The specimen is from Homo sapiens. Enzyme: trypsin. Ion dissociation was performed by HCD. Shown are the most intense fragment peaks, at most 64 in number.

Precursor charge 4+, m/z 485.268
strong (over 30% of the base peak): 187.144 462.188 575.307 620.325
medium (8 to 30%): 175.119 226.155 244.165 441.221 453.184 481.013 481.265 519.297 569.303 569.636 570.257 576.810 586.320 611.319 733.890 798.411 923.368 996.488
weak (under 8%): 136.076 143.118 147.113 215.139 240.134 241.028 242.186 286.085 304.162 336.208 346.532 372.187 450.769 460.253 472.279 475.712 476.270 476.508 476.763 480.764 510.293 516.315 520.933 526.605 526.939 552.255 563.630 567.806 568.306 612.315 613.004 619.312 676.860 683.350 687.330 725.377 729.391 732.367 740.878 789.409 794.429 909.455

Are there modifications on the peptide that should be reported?
Yes. Reportable: deamidation on N12.

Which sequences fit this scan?
TLKENLSDHLRN[Deamidated]GSKPK (0.99)

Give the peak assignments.
y1 147.113; y2 244.165; y5 516.315; y8++ 450.769; y9++ 519.297; y9+++ 346.532; y10++ 576.810; y11++ 620.325; y13++ 733.890; y14++ 798.411; y15+++ 575.307; y16+++ 613.004; b2 215.139; b4 472.279; b5 586.320; y2-H2O 226.155; y9-H2O++ 510.293; y10-H2O++ 567.806; y11-H2O++ 611.319; y13-NH3++ 725.377; y14-H2O++ 789.409; b5-H2O 568.306; a2 187.144; precursor-H2O++++ 480.764; precursor-NH3++++ 481.013; int. LK 242.186; int. KEN 372.187; precursor-NH3++++ isotope 481.265

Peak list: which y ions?
y1, y2, y5, y8, y9, y10, y11, y13, y14, y15 and y16.

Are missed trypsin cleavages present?
Yes: after K3 and R11 (2 in all).

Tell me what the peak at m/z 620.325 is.
Identity of m/z 620.325: y11++ - the last 11 residues (SDHLRNGSKPK), charge 2+.